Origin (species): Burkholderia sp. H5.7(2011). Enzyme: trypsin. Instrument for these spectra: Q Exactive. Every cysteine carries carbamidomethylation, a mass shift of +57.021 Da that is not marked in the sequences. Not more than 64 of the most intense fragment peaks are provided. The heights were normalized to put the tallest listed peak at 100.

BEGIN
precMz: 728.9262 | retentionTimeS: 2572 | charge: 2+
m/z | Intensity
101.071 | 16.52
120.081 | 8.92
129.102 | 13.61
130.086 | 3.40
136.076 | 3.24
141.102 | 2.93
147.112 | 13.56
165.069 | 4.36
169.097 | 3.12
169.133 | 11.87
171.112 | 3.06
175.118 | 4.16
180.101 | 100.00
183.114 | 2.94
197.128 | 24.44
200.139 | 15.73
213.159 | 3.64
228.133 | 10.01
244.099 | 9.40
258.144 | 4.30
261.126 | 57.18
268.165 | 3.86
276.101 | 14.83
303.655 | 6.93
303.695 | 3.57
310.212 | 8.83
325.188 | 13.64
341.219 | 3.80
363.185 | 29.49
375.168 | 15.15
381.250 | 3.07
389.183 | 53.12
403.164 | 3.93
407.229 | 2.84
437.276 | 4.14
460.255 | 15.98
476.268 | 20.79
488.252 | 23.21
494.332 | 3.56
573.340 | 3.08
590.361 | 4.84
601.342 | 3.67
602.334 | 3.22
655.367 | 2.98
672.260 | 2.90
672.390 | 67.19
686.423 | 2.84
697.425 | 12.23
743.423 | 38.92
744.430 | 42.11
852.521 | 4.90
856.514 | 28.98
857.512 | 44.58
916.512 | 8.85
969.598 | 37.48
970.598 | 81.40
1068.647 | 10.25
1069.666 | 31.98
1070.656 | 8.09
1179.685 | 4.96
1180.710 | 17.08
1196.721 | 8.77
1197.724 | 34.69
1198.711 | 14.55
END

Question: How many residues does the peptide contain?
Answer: Residue count: 13.

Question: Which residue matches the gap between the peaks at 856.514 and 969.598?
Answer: Subtraction gives 113.084, which matches the residue mass of leucine or isoleucine (L/I) (113.084).

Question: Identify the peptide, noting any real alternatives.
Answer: LM(+15.99)QVLLAPVISEK, secure

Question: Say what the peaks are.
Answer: 147.11 y1; 363.19 y3; 476.27 y4; 672.39 y6; 743.42 y7; 856.51 y8; 969.60 y9; 1196.72 y11; 261.13 b2; 389.18 b3; 488.25 b4; 601.34 b5; 129.10 y1-H2O; 130.09 y1-NH3; 258.14 y2-H2O; 655.37 y6-NH3; 1179.69 y11-NH3; 197.13 b2-CH4SO; 325.19 b3-CH4SO; 460.26 a4; 573.34 a5; 268.17 internal APV; 310.21 internal PVI; 341.22 internal QVL; 375.17 internal M(+15.99)QV; 381.25 internal LAPV; 101.07 Q immonium

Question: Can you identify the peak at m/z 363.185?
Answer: What appears at m/z 363.185 is y3, namely the last 3 residues (SEK), charge 1+.

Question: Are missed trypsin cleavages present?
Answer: It has none.